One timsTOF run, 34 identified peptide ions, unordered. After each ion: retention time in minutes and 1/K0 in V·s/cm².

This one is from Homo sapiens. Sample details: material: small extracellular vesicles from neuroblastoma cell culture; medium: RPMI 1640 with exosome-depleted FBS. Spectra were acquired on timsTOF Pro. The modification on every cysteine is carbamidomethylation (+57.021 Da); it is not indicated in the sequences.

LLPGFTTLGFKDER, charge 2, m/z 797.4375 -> 1/K0 1.114, RT 38.4 min
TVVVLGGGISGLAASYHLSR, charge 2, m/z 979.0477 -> 1/K0 1.298, RT 41.4 min
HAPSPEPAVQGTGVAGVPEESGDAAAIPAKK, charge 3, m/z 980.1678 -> 1/K0 1.175, RT 24.1 min
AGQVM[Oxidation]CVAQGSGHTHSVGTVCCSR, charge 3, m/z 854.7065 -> 1/K0 1.015, RT 11.8 min
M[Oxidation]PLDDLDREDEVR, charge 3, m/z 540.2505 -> 1/K0 0.832, RT 23.3 min
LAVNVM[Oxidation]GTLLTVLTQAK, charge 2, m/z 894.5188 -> 1/K0 1.122, RT 53.7 min
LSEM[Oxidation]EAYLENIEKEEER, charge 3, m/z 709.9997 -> 1/K0 0.949, RT 31.1 min
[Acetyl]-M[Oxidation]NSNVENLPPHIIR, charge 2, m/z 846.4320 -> 1/K0 1.113, RT 30.5 min
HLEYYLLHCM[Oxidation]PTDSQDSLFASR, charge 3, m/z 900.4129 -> 1/K0 0.966, RT 36.0 min
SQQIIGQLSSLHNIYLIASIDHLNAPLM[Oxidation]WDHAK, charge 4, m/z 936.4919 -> 1/K0 1.087, RT 52.4 min
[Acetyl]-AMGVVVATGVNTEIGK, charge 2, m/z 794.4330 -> 1/K0 1.052, RT 44.5 min
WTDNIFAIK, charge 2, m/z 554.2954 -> 1/K0 0.851, RT 39.6 min
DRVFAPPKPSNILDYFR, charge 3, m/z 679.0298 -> 1/K0 0.865, RT 43.5 min
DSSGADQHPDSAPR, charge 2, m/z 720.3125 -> 1/K0 0.916, RT 8.0 min
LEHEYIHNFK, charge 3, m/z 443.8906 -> 1/K0 0.723, RT 13.9 min
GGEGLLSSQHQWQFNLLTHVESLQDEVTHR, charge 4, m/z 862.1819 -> 1/K0 1.033, RT 47.1 min
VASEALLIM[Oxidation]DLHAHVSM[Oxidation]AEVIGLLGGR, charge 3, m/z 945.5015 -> 1/K0 1.126, RT 50.0 min
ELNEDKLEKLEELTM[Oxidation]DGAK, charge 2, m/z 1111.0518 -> 1/K0 1.212, RT 32.6 min
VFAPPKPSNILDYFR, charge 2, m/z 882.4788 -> 1/K0 1.127, RT 46.0 min
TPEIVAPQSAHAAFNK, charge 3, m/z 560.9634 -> 1/K0 0.878, RT 22.4 min
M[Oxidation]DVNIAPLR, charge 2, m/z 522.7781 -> 1/K0 0.844, RT 34.2 min
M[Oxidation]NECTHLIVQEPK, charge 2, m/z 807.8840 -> 1/K0 1.106, RT 17.7 min
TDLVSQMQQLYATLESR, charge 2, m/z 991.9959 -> 1/K0 1.131, RT 57.6 min
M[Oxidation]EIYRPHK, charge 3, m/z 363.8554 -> 1/K0 0.653, RT 7.9 min
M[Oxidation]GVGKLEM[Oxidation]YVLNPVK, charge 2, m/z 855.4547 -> 1/K0 1.105, RT 32.5 min
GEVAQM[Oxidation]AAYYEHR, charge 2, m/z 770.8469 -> 1/K0 1.012, RT 15.0 min
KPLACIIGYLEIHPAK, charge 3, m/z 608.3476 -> 1/K0 0.874, RT 39.0 min
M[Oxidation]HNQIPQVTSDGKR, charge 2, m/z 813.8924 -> 1/K0 1.026, RT 10.4 min
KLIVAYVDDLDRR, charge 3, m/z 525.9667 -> 1/K0 0.815, RT 28.9 min
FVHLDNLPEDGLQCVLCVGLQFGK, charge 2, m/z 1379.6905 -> 1/K0 1.372, RT 56.8 min
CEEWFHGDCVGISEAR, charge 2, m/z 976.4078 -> 1/K0 1.127, RT 29.6 min
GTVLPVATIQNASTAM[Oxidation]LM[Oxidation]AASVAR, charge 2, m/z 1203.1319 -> 1/K0 1.275, RT 42.2 min
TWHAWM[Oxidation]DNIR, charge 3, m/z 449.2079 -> 1/K0 0.754, RT 22.5 min
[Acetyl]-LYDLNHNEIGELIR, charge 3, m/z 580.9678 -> 1/K0 0.806, RT 45.0 min